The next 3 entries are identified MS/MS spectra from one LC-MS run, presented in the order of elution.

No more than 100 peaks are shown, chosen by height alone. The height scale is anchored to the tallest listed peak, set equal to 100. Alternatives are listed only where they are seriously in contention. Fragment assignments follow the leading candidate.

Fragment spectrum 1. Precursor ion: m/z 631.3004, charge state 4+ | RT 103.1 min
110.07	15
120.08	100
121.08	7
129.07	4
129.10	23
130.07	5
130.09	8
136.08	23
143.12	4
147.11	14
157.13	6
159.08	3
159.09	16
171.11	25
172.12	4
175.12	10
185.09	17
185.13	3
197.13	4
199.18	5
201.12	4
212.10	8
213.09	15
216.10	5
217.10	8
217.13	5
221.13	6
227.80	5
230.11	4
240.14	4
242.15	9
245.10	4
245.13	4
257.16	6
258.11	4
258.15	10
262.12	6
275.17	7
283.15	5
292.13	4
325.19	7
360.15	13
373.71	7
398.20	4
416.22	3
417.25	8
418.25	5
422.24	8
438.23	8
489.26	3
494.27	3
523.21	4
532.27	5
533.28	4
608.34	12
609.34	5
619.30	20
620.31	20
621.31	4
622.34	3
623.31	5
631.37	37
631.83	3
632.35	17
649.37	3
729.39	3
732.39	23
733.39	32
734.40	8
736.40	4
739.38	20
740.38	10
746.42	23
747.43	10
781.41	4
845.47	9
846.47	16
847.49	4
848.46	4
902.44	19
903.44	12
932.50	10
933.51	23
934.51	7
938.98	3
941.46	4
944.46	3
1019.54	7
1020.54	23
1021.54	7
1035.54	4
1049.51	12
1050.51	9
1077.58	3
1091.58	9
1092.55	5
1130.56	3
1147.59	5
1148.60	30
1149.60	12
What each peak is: 147.11 -> y1+ +K | 275.17 -> y2+ +Q | 422.24 -> y3+ +F | 649.37 -> y5+ +NI | 325.19 -> y5++ | 746.42 -> y6+ +P | 373.71 -> y6++ | 262.12 -> b2+ +FN | 129.10 -> y1-H2O+ | 130.09 -> y1-NH3+ | 257.16 -> y2-H2O+ | 258.15 -> y2-NH3+ | 729.39 -> y6-NH3+ | 110.07 -> imm H | 120.08 -> imm F | 136.08 -> imm Y | 159.09 -> imm W | 121.08 -> imm F M+1 | 747.43 -> y6+ M+1
Leading candidate: FNQEQWEYYHTHIPNIFQK (prob. 0.90)
Monoisotopic mass: 2521.1815 Da | Observed mass: 2521.172 Da
Looks chimeric with: IGASSLLSDIER [z=2] - 171.11 -> b2+ | 175.12 -> y1+ | 242.15 -> b3+ | 416.22 -> b5+ | 417.25 -> y3+ | 532.27 -> y4+ | 619.30 -> y5+ | 732.39 -> y6+ | 845.47 -> y7+ | 932.50 -> y8+ | 1019.54 -> y9+ | 1147.59 -> y11+

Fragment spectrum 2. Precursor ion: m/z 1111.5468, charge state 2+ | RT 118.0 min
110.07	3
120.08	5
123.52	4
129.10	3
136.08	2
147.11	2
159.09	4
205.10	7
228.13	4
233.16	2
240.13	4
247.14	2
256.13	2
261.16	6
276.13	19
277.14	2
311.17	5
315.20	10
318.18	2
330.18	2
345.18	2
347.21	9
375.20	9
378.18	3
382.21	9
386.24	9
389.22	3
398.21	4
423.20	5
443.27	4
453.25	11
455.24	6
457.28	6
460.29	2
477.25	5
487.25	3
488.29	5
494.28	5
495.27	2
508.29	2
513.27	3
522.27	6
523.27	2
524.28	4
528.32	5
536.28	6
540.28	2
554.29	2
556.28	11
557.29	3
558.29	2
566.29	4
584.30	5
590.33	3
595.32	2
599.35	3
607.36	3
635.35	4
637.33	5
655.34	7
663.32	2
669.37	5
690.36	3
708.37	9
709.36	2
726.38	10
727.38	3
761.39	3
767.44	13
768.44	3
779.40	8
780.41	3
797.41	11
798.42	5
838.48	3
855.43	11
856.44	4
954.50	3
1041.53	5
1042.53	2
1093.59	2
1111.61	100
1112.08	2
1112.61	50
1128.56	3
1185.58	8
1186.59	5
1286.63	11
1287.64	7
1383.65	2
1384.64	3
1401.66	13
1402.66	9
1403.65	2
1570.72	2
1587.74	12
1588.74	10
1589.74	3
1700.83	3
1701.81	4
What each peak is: 147.11 -> y1+ +K | 261.16 -> y2+ +N | 398.21 -> y3+ +H | 455.24 -> y4+ +G | 556.28 -> y5+ +T | 669.37 -> y6+ +I | 855.43 -> y8+ +GE | 954.50 -> y9+ +V | 1041.53 -> y10+ +S | 1128.56 -> y11+ +S | 1185.58 -> y12+ +G | 1286.63 -> y13+ +T | 1401.66 -> y14+ +D | 1587.74 -> y15+ +W | 1700.83 -> y16+ +L | 205.10 -> b2+ +FG | 276.13 -> b3+ +A | 375.20 -> b4+ +V | 522.27 -> b5+ +F | 635.35 -> b6+ +L | 129.10 -> y1-H2O+ | 1383.65 -> y14-H2O+ | 1384.64 -> y14-NH3+ | 1570.72 -> y15-NH3+ | 347.21 -> a4+ | 494.28 -> a5+ | 607.36 -> a6+ | 228.13 -> int. GAV | 318.18 -> int. AVF | 110.07 -> imm H | 120.08 -> imm F | 159.09 -> imm W | 277.14 -> b3+ M+1 | 523.27 -> b5+ M+1 | 557.29 -> y5+ M+1 | 856.44 -> y8+ M+1 | 1042.53 -> y10+ M+1 | 1186.59 -> y12+ M+1 | 1287.64 -> y13+ M+1 | 1402.66 -> y14+ M+1 | 1588.74 -> y15+ M+1 | 1589.74 -> y15+ M+2
Leading candidate: FGAVFLWDTGSSVGEITGHNK (prob. 0.99)
Monoisotopic mass: 2221.0804 Da | Observed mass: 2221.079 Da

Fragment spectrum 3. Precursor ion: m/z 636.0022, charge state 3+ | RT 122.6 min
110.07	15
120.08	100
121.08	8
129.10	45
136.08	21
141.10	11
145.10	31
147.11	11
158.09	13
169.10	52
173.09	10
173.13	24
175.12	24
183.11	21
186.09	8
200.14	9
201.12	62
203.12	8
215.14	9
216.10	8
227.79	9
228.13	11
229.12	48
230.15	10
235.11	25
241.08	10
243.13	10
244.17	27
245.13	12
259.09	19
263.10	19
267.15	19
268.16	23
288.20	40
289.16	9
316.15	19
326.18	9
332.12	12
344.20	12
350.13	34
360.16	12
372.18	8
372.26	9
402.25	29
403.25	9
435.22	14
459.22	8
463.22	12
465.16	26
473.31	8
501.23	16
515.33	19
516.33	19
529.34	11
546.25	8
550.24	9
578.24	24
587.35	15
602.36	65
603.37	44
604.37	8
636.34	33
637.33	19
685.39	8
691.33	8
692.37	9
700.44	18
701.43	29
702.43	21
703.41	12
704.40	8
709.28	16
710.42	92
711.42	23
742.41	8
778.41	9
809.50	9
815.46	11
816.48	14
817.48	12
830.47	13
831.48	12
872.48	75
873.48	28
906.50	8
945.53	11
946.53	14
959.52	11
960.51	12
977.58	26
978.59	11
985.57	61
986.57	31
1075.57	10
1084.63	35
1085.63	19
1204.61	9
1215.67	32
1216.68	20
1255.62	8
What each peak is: 147.11 -> y1+ +K | 244.17 -> y2+ +P | 372.26 -> y3+ +K | 473.31 -> y4+ +T | 587.35 -> y5+ +N | 700.44 -> y6+ +I | 815.46 -> y7+ +D | 872.48 -> y8+ +G | 985.57 -> y9+ +L | 1084.63 -> y10+ +V | 1215.67 -> y11+ +M | 229.12 -> b2+ +ID | 463.22 -> b4+ +FS | 578.24 -> b5+ +D | 691.33 -> b6+ +I | 129.10 -> y1-H2O+ | 201.12 -> a2+ | 435.22 -> a4+ | 316.15 -> int. SDI | 332.12 -> int. DFS-H2O | 344.20 -> int. IMV | 350.13 -> int. DFS | 360.16 -> int. DIM | 465.16 -> int. DFSD | 120.08 -> imm F | 121.08 -> imm F M+1 | 873.48 -> y8+ M+1 | 986.57 -> y9+ M+1 | 1085.63 -> y10+ M+1 | 1216.68 -> y11+ M+1
Leading candidate: IDFSDIMVLGDINTKPK (prob. 0.99)
Monoisotopic mass: 1904.9918 Da | Observed mass: 1904.985 Da

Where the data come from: Sample from Mus musculus. Peptides were produced with trypsin as the protease. Mass spectrometer Orbitrap Exploris 480, fragmentation HCD.